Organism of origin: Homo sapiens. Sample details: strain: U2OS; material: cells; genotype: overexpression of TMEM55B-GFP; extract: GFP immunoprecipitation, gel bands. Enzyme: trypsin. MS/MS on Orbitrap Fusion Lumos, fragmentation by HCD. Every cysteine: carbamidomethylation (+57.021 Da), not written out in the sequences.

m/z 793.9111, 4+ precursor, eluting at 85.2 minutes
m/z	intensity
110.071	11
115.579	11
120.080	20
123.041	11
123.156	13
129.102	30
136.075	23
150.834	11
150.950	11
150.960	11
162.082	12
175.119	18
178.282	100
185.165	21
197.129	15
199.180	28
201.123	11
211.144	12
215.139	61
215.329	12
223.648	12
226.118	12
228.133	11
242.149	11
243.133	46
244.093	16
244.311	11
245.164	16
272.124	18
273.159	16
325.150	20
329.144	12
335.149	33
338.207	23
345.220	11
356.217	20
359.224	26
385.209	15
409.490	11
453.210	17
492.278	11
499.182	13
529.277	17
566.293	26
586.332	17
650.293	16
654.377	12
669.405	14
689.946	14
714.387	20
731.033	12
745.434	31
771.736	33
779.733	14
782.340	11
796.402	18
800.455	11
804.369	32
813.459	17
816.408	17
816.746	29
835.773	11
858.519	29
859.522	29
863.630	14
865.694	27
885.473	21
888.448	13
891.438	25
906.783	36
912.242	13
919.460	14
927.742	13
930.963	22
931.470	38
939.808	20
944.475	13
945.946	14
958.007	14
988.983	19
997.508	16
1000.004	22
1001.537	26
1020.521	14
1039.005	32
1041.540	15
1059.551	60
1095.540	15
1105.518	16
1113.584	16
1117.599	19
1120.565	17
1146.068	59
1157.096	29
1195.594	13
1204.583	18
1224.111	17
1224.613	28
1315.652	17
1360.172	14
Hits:
* EILVGDVGVTITDPFKHFVGMLPEKDCR (prob. 99%)
Molecular formula: C142H226N36O42S2; Calculated mass: 3171.6097 Da; Protein match: Destrin (DSTN, P60981); Protein positions: 54-81; Measured neutral mass: 3171.615 Da; Residues the ladder does not order: E1-I2, G5-V7, T12-D13, P14-F18, G20-L22, P23-D26
Fragment ions: 110.071 [imm(H)] | 120.080 [imm(F)] | 175.119 [y1] | 215.139 [a2] | 243.133 [b2] | 272.124 [int(VGD)] | 329.144 [int(GDVG)] | 335.149 [y2] | 338.207 [b3-H2O] | 356.217 [b3] | 385.209 [int(LVGD)] | 804.369 [y6] | 816.408 [y21^3] | 816.746 [y21^3 iso1] | 906.783 [y24^3] | 930.963 [y15^2] | 931.470 [y15^2 iso1] | 939.808 [y25^3] | 1039.005 [y17^2] | 1095.540 [y18^2] | 1105.518 [y9] | 1146.068 [y19^2] | 1195.594 [y20^2] | 1204.583 [y10] | 1224.111 [y21^2] | 1224.613 [y21^2 iso1]